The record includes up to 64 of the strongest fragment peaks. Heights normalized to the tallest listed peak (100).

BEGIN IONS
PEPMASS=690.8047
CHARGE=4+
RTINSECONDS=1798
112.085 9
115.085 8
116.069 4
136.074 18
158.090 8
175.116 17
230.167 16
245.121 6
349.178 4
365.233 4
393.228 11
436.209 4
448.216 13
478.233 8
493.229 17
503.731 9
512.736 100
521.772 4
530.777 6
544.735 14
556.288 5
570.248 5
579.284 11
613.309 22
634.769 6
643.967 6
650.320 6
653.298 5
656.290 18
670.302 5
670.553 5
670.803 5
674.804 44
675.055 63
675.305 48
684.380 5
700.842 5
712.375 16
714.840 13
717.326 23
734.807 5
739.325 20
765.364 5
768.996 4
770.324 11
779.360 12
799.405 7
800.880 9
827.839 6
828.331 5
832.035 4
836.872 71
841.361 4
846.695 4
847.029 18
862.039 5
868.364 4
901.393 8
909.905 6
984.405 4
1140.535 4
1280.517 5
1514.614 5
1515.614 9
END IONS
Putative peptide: (+229.16)-YYGVSSRDAAEEDERM(+15.99)YGSSSR (confidence 99%)
Modified residues: a TMT 6/10/11-plex tag on the N-terminus and oxidation on M16
Elemental formula: C111[13C]4H175N32[15N]O44S
Share of listed intensity explained: 73%
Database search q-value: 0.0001
Protein match: Protein bassoon (Bsn, O88737)
Protein's organism: Mus musculus
Measured neutral mass: 2759.190 Da
Residues whose order the peaks leave open: S6-R7
Peaks accounted for: 112.085 R-NH3 immonium; 136.074 Y immonium; 158.090 y1-NH3; 175.116 y1; 230.167 tag ion; 245.121 y2-NH3; 349.178 y3; 365.233 a1; 393.228 b1; 436.209 y4; 493.229 y5; 512.736 y9-CH4SO(2+); 521.772 b7(2+); 544.735 y9(2+); 556.288 b2; 579.284 b8(2+); 613.309 b3; 650.320 b10(2+); 653.298 b15(3+); 656.290 y6; 674.804 p-CH4SO(4+); 675.055 p-CH4SO(4+) 13C; 675.305 p-CH4SO(4+) 13C2; 684.380 a4; 712.375 b4; 714.840 b11(2+); 739.325 y7-CH4SO; 779.360 b12(2+); 799.405 b5; 836.872 b13(2+); 901.393 b14(2+); 1140.535 b8-NH3

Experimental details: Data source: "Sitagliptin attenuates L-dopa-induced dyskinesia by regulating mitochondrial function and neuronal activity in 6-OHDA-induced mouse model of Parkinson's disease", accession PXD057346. organism=Mus musculus. Proteins were proteolysed with trypsin. Instrument and fragmentation method: Orbitrap Exploris 240, HCD.